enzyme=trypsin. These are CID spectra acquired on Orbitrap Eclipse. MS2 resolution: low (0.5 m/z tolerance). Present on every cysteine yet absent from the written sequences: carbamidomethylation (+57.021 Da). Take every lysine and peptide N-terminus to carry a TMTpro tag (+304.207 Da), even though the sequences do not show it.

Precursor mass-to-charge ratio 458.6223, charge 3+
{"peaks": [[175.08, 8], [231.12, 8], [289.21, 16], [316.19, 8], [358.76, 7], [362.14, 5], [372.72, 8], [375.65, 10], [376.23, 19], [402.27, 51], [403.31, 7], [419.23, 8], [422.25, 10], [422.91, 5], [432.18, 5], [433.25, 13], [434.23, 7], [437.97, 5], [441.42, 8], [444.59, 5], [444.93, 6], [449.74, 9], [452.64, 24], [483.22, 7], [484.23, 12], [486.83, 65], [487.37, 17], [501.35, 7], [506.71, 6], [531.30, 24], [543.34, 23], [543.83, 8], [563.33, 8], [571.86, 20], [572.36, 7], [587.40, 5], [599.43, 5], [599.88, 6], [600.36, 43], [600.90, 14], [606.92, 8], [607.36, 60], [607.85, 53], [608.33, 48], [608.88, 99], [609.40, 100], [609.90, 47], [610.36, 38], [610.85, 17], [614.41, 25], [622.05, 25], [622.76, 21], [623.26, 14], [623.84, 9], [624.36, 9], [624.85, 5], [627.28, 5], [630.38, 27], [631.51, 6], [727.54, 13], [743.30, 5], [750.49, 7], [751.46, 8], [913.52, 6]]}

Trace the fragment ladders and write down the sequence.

Precursor m/z 458.6223, charge 3+, neutral mass 1372.845 Da.

y ladder (C-terminus first), start = water + proton (19.018):
y1 175.08: +156.06 = R
y(n) 289.21: +114.13 = possibly N, or G + G
y(n) 402.27: +113.06 = L/I
y(n) 531.30: +129.03 = E
y(n) 630.38: +99.08 = V
y(n) 913.52: +283.14 = a gap that could be P + W
Whole peptide (MH+) minus the last y ion: 460.33 = R with the terminal +304.21

That gives R[283.14]VEL[114.13]R; these steps do not settle the rest. L = Leu or Ile.

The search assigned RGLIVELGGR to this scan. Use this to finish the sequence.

GLI weighs 283.190, for the gap of 283.14.
GG weighs 114.043, for the gap of 114.13.
The whole peptide comes to 1372.848 Da, against 1372.845 measured.

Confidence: near certain
Peaks accounted for: 175.08 is y1 +R, 289.21 is y3 +GG, 402.27 is y4 +L, 531.30 is y5 +E, 630.38 is y6 +V, 913.52 is y9 +GLI, 422.25 is b5²⁺, 486.83 is b6²⁺ +E, 543.34 is b7²⁺ +L, 571.86 is b8²⁺ +G, 600.36 is b9²⁺ +G, 501.35 is b2-NH3, 614.41 is b3-NH3, 727.54 is b4-NH3, 433.25 is a1, 452.64 is prec-H2O³⁺, 403.31 is y4+i